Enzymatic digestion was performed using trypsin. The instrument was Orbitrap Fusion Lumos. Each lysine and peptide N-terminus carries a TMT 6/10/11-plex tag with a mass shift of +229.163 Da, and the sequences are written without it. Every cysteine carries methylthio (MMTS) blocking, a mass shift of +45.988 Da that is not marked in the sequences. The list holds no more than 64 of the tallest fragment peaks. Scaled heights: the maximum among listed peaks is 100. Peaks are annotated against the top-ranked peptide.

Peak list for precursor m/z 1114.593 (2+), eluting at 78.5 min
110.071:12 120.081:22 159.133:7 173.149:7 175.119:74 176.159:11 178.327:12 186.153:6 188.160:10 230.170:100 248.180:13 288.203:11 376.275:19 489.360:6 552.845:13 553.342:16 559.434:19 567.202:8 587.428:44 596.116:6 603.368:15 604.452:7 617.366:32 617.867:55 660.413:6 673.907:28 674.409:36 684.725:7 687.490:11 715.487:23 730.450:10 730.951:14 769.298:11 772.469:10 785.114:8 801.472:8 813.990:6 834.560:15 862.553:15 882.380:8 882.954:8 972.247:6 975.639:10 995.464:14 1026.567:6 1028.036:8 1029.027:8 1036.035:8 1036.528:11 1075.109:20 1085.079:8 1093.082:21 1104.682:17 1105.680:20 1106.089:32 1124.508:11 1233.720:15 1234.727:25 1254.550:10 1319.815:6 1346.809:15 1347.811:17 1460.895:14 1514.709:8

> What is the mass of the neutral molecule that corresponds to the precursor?
By the relation M = (m/z − 1.00728) × 2, M is 2227.171 Da.

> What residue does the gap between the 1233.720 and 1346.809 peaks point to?
It works out to 113.089, which fits leucine or isoleucine (L/I) (residue mass 113.084).

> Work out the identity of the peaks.
175.119 → y1
567.202 → y4
769.298 → y6
882.380 → y7
995.464 → y8
1124.508 → y9
587.428 → b1
715.487 → b2
862.553 → b3
975.639 → b4
1104.682 → b5
1233.720 → b6
1346.809 → b7
673.907 → b7++
730.450 → b8++
559.434 → a1
687.490 → a2
834.560 → a3
1106.089 → precursor-NH3++
120.081 → imm(F)
230.170 → whole tag
674.409 → b7++ isotope
730.951 → b8++ isotope
1105.680 → b5 isotope
1347.811 → b7 isotope

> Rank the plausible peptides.
1) KQFLEELLTTQCDR, probability 0.99

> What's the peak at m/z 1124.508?
m/z 1124.508 is assigned as y9, that is, the last 9 residues (ELLTTQCDR), charge 1+.

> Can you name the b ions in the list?
b1, b2, b3, b4, b5, b6, b7 and b8.

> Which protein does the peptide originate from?
Myosin regulatory light chain 11 (Myl11, P97457), residues 117 to 130; number of other genes with the same peptide: 1.